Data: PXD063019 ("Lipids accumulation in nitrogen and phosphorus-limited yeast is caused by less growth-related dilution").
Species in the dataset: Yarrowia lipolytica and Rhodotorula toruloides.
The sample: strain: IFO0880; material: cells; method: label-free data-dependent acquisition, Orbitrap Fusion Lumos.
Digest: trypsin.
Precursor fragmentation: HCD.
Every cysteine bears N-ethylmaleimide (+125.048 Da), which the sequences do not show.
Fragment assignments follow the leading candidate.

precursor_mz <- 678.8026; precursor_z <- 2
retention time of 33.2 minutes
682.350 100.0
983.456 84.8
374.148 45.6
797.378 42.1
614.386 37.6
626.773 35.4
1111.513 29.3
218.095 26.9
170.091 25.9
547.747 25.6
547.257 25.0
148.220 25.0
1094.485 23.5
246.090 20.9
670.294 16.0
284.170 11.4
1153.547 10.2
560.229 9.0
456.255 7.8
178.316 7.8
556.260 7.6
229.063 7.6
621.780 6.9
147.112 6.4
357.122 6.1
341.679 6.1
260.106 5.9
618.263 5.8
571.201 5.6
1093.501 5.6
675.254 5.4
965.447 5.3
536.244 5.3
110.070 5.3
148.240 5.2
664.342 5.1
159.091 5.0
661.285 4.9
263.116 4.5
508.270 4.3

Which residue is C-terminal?
Lysine, symbol K.

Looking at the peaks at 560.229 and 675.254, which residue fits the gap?
The observed gap, 115.025, agrees with the residue mass of aspartate (D), 115.027.

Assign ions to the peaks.
147.11	y1+ +K
284.17	y2+ +H
456.26	y4+ +TA
682.35	y6+ +PE
341.68	y6++
797.38	y7+ +D
983.46	y8+ +W
1111.51	y9+ +Q
556.26	y9++
621.78	y10++ +M
246.09	b2+ +NM
374.15	b3+ +Q
560.23	b4+ +W
675.25	b5+ +D
664.34	y6-H2O+
965.45	y8-H2O+
1093.50	y9-H2O+
1094.49	y9-NH3+
547.26	y9-H2O++
547.75	y9-NH3++
229.06	b2-NH3+
357.12	b3-NH3+
218.10	a2+
670.29	precursor-NH3++
260.11	int(MQ)
536.24	int(PETAH)
110.07	immonium H
159.09	immonium W

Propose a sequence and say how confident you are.
NMQWDPETAHK
Match probability: 99%

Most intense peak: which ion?
The ion y6+ accounts for m/z 682.350: the last 6 residues (PETAHK), charge 1+.

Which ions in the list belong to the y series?
y1, y2, y4, y6, y7, y8, y9 and y10.

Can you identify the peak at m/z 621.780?
m/z 621.780 is due to y10++, that is, the last 10 residues (MQWDPETAHK), charge 2+.

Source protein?
BY PROTMAP: gi|647398297|emb|CDR42071.1| RHTO0S06e09450g1_1 [Rhodosporidium toruloides] (FGENESH: predicted gene_3.560, A0A0K3CBI4, Rhodotorula toruloides), residues 492 to 502; the same sequence is also encoded elsewhere (other genes: 2).